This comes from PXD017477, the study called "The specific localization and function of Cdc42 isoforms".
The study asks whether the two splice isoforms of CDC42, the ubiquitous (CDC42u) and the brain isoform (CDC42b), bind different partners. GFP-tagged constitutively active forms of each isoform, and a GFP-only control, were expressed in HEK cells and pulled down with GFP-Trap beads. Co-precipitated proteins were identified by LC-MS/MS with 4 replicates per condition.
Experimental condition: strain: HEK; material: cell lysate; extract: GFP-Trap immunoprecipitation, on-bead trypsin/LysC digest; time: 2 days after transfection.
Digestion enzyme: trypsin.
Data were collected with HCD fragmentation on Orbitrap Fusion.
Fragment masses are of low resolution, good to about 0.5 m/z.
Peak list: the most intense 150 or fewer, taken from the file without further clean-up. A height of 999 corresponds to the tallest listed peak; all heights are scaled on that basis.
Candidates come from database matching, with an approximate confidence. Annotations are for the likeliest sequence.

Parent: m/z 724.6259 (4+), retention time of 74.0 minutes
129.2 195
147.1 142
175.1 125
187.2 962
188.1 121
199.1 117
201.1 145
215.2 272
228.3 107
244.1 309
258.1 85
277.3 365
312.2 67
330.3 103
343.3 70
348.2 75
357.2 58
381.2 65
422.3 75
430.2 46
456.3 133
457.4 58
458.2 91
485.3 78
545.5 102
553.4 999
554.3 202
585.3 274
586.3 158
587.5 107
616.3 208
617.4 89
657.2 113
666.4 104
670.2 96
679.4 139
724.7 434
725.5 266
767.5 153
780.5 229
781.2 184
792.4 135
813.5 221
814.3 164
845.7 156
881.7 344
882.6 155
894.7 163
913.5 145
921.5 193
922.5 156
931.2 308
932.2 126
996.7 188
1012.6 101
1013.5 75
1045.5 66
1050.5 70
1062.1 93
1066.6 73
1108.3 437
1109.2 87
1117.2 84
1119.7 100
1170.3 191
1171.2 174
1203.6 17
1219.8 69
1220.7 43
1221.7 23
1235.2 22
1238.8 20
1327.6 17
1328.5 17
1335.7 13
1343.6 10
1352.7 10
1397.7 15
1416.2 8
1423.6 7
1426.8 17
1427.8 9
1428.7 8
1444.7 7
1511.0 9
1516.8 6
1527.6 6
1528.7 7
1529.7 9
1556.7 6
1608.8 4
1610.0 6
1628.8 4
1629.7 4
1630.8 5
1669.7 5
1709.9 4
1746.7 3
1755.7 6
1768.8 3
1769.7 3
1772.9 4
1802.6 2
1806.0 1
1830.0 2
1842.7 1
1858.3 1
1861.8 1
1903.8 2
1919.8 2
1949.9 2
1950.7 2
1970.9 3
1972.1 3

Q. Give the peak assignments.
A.
y(1) +R: 175.1
y(5): 585.3
y(6)^2 +K: 357.2
y(8) +TV: 913.5
y(9) +V: 1012.6
y(11) +LI: 1238.8
y(15)^2: 845.7
y(16)^2 +A: 881.7
y(17)^2 +V: 931.2
y(18)^2 +M: 996.7
y(19)^2 +M: 1062.1
y(20)^2 +D: 1119.7
y(21)^2 +T: 1170.3
y(22)^2 +V: 1219.8
y(22)^3: 813.5
y(24)^3 +DQ: 894.7
b(2) +TL: 215.2
b(3) +D: 330.3
b(4) +Q: 458.2
b(3)-H2O: 312.2
a(2): 187.2
a(4): 430.2
y(9) M+1: 1013.5

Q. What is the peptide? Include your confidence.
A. TLDQVTDMMVANSHNLIVTVKPANQR
Probability correct: 99%

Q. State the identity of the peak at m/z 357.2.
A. At m/z 357.2: y(6)^2, corresponding to the last 6 residues (KPANQR), charge 2+.

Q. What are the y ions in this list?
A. y1, y5, y6, y8, y9, y11, y15, y16, y17, y18, y19, y20, y21, y22 and y24.

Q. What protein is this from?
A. Partitioning defective 6 homolog alpha (PARD6A, Q9NPB6), residues 227 to 252.

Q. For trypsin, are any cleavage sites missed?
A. No.